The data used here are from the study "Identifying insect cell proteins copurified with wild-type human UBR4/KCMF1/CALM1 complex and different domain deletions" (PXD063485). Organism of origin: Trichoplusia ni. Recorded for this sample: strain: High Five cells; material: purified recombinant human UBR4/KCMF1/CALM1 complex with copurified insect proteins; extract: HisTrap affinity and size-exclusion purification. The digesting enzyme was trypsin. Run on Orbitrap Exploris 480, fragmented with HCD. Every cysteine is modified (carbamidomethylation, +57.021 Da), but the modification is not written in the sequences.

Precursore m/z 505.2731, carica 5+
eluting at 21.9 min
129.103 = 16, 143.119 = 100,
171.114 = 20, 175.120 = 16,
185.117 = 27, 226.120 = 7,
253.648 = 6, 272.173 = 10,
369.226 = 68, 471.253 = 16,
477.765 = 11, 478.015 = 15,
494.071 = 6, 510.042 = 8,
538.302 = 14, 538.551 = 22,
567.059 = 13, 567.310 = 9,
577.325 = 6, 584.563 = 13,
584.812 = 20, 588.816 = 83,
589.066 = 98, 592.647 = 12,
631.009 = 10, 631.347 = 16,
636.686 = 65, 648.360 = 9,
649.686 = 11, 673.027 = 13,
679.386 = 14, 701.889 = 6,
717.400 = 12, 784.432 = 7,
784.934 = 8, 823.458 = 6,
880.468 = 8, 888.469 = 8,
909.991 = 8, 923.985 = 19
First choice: GLSDNKPSRPPSRPAQSVAAHPPR
Confidence: 99%
Modifications: none
Formula: C107H176N38O33
Theoretical neutral mass: 2521.3262 Da
Precursor mass error: +1.2 ppm
Intensity explained: 52%
Bonds covered: 12 of 23
Taxon: Trichoplusia ni
Measured neutral mass: 2521.329 Da
Order taken from the database: G1-L2, S3-D4, P7-R9, P10-S17
Fragment annotation: 143.119 (a(2)), 171.114 (b(2)), 175.120 (y(1)), 185.117 (y(3)++), 253.648 (y(4)++), 272.173 (y(2)), 369.226 (y(3)), 471.253 (y(22)^5), 577.325 (y(5)), 592.647 (b(17)+++), 631.347 (prec++++), 636.686 (y(18)+++), 648.360 (y(6)), 673.027 (b(20)+++), 679.386 (y(19)+++), 717.400 (y(20)+++), 784.432 (y(15)++), 784.934 (y(15)++ isotope), 888.469 (b(17)++)